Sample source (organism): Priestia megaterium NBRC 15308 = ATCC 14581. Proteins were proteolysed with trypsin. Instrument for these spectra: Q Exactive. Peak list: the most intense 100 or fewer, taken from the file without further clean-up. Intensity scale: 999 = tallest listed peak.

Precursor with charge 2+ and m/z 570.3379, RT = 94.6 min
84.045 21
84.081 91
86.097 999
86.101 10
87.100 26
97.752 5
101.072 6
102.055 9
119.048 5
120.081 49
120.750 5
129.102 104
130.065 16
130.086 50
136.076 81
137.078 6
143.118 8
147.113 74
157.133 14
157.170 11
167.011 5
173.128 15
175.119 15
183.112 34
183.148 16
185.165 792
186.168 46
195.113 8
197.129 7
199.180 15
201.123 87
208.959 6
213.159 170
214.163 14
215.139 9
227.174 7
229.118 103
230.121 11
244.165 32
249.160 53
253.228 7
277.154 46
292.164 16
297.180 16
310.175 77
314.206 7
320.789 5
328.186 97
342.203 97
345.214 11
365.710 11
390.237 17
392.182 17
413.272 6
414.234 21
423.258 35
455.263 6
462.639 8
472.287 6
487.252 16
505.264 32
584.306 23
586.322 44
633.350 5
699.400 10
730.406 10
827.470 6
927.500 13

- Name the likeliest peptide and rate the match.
  VLDLIYLYK - 0.99

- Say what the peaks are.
  84.081 imm K-17
86.097 imm L/I
87.100 imm L/I iso1
129.102 y1-18
130.086 y1-17
136.076 imm Y
137.078 imm Y iso1
147.113 y1
185.165 a2
186.168 a2 iso1
199.180 int LI-28
201.123 int LD-28
213.159 b2
214.163 b2 iso1
227.174 int LI
229.118 int LD
230.121 int LD iso1
249.160 int IY-28
277.154 int IY
292.164 y2-18
310.175 y2
328.186 b3
342.203 int LDL
390.237 int LIY
423.258 y3
505.264 int DLIY
586.322 y4
699.400 y5

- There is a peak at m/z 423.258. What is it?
  It is y3 at m/z 423.258: the last 3 residues (LYK), charge 1+.

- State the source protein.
  Glycerophosphoryl diester phosphodiesterase family protein (BG04_1364, A0A0B6AMF2), residues 123 to 131.

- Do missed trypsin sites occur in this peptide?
  Zero missed sites.

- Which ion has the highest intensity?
  The annotation at m/z 86.097 is imm L/I, which stands for the immonium ion of leucine or isoleucine.